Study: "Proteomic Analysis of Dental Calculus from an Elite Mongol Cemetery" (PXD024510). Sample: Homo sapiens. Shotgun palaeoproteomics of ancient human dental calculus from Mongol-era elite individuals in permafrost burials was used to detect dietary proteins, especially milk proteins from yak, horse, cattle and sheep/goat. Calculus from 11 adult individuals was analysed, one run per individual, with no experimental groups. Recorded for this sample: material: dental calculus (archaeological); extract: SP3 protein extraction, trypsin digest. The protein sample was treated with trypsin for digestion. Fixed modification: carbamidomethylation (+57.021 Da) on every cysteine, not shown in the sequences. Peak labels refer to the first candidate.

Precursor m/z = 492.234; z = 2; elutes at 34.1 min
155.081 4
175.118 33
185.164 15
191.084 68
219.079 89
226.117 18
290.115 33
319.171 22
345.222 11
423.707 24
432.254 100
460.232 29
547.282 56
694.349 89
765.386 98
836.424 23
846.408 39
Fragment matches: [(175.118, "y1 +R"), (319.171, "y3 +SG"), (432.254, "y4 +L"), (694.349, "y6 +N[Deamidated]F"), (765.386, "y7 +A"), (836.424, "y8 +A"), (219.079, "b2 +M[Oxidation]A"), (290.115, "b3 +A"), (155.081, "b2-CH4SO"), (226.117, "b3-CH4SO"), (191.084, "a2"), (460.232, "p-CH4SO²⁺")]
Leading candidate: M[Oxidation]AAN[Deamidated]FLSGR
ID confidence: more likely than not, 75%
Could also be: M[Oxidation]AAFN[Deamidated]LSGR (less likely, 15%)
Two adjacent residues could be the other way round.